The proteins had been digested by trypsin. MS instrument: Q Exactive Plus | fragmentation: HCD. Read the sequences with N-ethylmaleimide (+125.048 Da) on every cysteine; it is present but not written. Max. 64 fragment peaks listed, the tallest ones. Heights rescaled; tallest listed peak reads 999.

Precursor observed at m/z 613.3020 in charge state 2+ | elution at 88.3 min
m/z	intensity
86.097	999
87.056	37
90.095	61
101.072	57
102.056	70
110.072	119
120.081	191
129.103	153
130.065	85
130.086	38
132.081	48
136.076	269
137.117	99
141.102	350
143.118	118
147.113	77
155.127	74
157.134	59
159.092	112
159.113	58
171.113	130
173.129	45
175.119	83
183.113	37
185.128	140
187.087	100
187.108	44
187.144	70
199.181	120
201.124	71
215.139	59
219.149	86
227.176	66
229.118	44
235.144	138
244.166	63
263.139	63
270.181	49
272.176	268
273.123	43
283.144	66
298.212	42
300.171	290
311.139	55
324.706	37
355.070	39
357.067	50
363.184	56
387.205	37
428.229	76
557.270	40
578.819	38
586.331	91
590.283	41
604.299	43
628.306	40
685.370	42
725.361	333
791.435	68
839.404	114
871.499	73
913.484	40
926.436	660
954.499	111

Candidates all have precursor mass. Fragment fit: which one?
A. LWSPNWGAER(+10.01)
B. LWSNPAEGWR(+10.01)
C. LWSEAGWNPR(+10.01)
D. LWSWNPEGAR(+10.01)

B, that is, LWSNPAEGWR(+10.01). b and y ions matched: 6 for A, 10 for B, 5 for C and 5 for D.

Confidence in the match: confident
Identified fragments: {"185.128": "y1 +R(+10.01)", "428.229": "y3 +GW", "557.270": "y4 +E", "628.306": "y5 +A", "725.361": "y6 +P", "363.184": "y6²⁺", "839.404": "y7 +N", "926.436": "y8 +S", "300.171": "b2 +LW", "387.205": "b3 +S", "272.176": "a2", "604.299": "p-H2O²⁺", "86.097": "imm L/I", "87.056": "imm N", "102.056": "imm E", "159.092": "imm W"}